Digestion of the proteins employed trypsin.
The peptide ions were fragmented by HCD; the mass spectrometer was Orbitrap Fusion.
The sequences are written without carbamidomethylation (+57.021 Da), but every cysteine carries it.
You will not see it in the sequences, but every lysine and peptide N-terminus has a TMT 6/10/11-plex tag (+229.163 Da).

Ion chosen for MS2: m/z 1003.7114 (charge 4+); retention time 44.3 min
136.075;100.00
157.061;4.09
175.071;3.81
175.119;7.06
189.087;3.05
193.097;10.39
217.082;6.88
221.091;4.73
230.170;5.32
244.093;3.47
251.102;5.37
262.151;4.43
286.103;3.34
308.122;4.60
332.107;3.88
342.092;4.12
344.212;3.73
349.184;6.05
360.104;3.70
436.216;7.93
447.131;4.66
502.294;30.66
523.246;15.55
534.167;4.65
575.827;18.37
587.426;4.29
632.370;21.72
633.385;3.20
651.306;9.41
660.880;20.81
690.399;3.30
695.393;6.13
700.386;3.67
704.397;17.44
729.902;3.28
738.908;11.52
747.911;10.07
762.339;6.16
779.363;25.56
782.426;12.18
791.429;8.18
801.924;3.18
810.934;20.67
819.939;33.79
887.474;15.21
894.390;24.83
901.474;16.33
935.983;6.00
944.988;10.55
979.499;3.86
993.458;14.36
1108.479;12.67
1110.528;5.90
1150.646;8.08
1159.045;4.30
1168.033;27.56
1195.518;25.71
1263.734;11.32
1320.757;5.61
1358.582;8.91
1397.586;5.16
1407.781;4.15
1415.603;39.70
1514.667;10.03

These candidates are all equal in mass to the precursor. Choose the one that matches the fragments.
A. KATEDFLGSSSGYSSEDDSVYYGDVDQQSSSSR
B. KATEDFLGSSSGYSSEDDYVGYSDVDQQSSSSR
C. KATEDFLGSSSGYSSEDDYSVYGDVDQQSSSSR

The answer is KATEDFLGSSSGYSSEDDYVGYSDVDQQSSSSR, option B. Matched ions (b and y): 27 for A, 30 for B and 28 for C.

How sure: very high, 99%
Identified fragments: 136.075 = imm Y; 1415.603 = y13; 819.939 = b12²⁺; 502.294 = b5²⁺; 1195.518 = y11; 779.363 = y7; 894.390 = y8; 632.370 = b7²⁺; 660.880 = b8²⁺; 810.934 = b12-H2O²⁺; 575.827 = b6²⁺; 704.397 = b9²⁺; 901.474 = b13²⁺; 523.246 = y5; 993.458 = y9; 1108.479 = y10; 782.426 = b11-H2O²⁺; 738.908 = b10-H2O²⁺; 1263.734 = b7; 944.988 = b14²⁺; 193.097 = int GY-CO; 747.911 = b10²⁺; 1514.667 = y14; 651.306 = y6; 1358.582 = y12; 791.429 = b11²⁺; 1150.646 = b6; 436.216 = y4; 175.119 = y1; 217.082 = int SE; 762.339 = y7-NH3; 695.393 = b9-H2O²⁺; 349.184 = y3; 935.983 = b14-H2O²⁺; 1110.528 = b17²⁺; 1320.757 = b8; 251.102 = int YS; 230.170 = cleaved tag; 1397.586 = y13-H2O; 221.091 = int GY; 308.122 = int SGY; 262.151 = y2; 1159.045 = b18-H2O²⁺; 587.426 = b1; 1407.781 = b9; 342.092 = int EDD-H2O; 157.061 = int SS-H2O; 332.107 = int SED; 979.499 = b15-H2O²⁺; 175.071 = int SS; 360.104 = int EDD; 244.093 = int DQ; 189.087 = int SE-CO